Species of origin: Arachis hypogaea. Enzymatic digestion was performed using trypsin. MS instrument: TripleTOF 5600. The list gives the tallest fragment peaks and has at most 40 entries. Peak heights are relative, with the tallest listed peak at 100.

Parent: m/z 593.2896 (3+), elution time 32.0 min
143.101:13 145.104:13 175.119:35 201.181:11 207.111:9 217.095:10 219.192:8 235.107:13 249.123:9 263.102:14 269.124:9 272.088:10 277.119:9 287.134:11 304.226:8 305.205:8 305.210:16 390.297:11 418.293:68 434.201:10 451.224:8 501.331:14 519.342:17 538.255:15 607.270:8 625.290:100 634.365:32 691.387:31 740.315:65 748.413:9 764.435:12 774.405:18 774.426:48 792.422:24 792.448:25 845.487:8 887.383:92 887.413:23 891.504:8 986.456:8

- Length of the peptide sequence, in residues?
  Residue count: 13.

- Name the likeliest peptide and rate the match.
  1. (itraq8)-LTDGTVFDSSFER: 0.99

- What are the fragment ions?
  175.12 -> y1; 207.11 -> internal SF-CO; 217.10 -> internal SF-H2O; 235.11 -> internal SF; 249.12 -> internal FE-CO; 263.10 -> internal FD; 277.12 -> internal FE; 287.13 -> y2-NH3; 305.21 -> whole tag; 390.30 -> a1; 418.29 -> b1; 434.20 -> y3-NH3; 451.22 -> y3; 501.33 -> b2-H2O; 519.34 -> b2; 538.26 -> y4; 607.27 -> y5-H2O; 625.29 -> y5; 634.37 -> b3; 691.39 -> b4; 740.32 -> y6; 764.44 -> a5; 774.43 -> b5-H2O; 792.42 -> b5; 887.38 -> y7; 891.50 -> b6; 986.46 -> y8

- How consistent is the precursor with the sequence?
  Computed m/z 593.3018, giving -20.6 ppm error.

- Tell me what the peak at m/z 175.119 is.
  Identity of m/z 175.119: y1 - the last residue (R), charge 1+.